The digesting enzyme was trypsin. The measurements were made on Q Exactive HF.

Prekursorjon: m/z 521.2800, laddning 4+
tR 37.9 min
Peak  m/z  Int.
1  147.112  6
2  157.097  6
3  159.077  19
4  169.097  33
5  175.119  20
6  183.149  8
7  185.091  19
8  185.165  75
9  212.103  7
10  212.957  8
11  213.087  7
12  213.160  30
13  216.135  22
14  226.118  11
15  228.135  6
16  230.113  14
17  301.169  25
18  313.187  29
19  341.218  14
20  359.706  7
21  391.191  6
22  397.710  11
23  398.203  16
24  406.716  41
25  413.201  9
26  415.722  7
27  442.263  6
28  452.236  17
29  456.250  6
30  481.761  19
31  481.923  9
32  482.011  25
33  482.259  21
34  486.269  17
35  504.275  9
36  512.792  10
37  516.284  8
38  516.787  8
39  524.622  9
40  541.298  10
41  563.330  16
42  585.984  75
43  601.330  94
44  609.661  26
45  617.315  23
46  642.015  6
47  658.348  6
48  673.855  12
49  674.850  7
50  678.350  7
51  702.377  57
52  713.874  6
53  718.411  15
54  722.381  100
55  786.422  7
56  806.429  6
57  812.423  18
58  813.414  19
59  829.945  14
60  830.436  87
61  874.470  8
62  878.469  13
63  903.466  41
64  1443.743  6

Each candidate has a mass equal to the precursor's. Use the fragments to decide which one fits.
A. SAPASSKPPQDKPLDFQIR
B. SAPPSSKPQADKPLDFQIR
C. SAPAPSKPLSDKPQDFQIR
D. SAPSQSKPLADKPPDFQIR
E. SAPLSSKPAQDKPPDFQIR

Option: C; peptide: SAPAPSKPLSDKPQDFQIR.

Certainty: near certain, 99%
Fragment annotation: 175.12 y1+, 563.33 y4+, 678.35 y5+, 903.47 y7+, 452.24 y7++, 516.28 y8++, 617.32 y10++, 673.86 y11++, 1443.74 y12+, 722.38 y12++, 481.92 y12+++, 786.42 y13++, 524.62 y13+++, 829.95 y14++, 878.47 y15++, 585.98 y15+++, 609.66 y16+++, 642.02 y17+++, 481.76 y17++++, 159.08 b2+, 713.87 y12-NH3++, 228.14 a3+, 313.19 internal-PSK, 413.20 internal-PLSD, 541.30 internal-PLSDK, 482.01 y17++++ M+1, 482.26 y17++++ M+2, 516.79 y8++ M+1
Probable co-eluting peptide: LVQTPLTDR, 2+, precursor 521.80. Ions: 213.16 b2+, 341.22 b3+, 391.19 y3+, 442.26 b4+, 504.28 y4+, 601.33 y5+, 702.38 y6+, 830.44 y7+